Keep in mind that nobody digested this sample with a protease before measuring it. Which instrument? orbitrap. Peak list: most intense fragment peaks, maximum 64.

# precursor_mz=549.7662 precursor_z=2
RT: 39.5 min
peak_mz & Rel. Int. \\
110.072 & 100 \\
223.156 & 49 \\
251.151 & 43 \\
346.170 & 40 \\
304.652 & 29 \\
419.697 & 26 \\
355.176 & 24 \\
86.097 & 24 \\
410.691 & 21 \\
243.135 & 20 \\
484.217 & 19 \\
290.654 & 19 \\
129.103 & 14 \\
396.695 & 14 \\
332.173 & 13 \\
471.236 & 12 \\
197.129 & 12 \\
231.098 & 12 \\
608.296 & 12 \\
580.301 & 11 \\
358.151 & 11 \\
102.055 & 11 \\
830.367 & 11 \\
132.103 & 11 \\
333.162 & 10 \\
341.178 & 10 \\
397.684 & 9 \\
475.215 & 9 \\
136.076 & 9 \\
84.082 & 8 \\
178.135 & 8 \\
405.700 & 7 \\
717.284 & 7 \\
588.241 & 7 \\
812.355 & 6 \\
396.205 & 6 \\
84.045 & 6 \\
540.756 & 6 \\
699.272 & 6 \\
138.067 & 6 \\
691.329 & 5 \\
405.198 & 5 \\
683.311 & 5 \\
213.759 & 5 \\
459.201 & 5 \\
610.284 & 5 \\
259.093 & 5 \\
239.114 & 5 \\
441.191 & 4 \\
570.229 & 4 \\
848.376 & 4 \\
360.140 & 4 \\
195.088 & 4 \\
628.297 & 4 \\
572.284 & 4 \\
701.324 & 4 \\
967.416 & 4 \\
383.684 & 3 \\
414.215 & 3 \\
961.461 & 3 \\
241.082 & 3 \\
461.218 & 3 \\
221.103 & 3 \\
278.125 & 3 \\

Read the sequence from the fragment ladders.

In neutral form, the 2+ precursor at m/z 549.7662 has a mass of 1097.518 Da.

y ions: C-terminus first, starting mass water plus a proton (19.018):
y1 132.103: +113.085 = L/I
y? 628.297: +496.194 = an open gap
y? 848.376: +220.079 = tentatively G + Y, order unknown
y? 961.461: +113.085 = L/I
Subtract the last y ion from the whole peptide (MH+): 137.06 = H

Beginning at a proton (1.007), read the b ions from the N-terminus:
b2 251.151: +250.144 = tentatively H + L/I, order unknown
b3 414.215: +163.064 = Y
b4 471.236: +57.021 = G
b5 608.296: +137.060 = H

The complement of y 132.103 lies 359.13 from b 608.296: an open gap

That gives HLYGH<359.13>L; these steps do not settle the rest. Read L as L or I.

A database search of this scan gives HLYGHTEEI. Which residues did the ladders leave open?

359.13 = TEE (calculated 359.133)
The peptide's calculated mass is 1097.514 Da.

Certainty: confident, 99%
Labelled peaks: imm(E-H2O) = 84.045; imm(L/I) = 86.097; imm(E) = 102.055; imm(H) = 110.072; y1+ = 132.103; imm(Y) = 136.076; int GH = 195.088; int HT-H2O = 221.103; a2+ = 223.156; int TE = 231.098; int HT = 239.114; int EE-H2O = 241.082; y2-H2O+ = 243.135; b2+ = 251.151; int EE = 259.093; b5++ = 304.652; b6-H2O++ = 346.170; b6++ = 355.176; int YGH = 358.151; int TEE = 360.140; b3-H2O+ = 396.205; b7-H2O++ = 410.691; b3+ = 414.215; b7++ = 419.697; int YGHT = 459.201; b4+ = 471.236; b8-H2O++ = 475.215; b8++ = 484.217; precursor-H2O++ = 540.756; a5+ = 580.301; b5+ = 608.296; y5-H2O+ = 610.284; y5+ = 628.297; b6-H2O+ = 691.329; y7-H2O+ = 830.367; y7+ = 848.376; y8+ = 961.461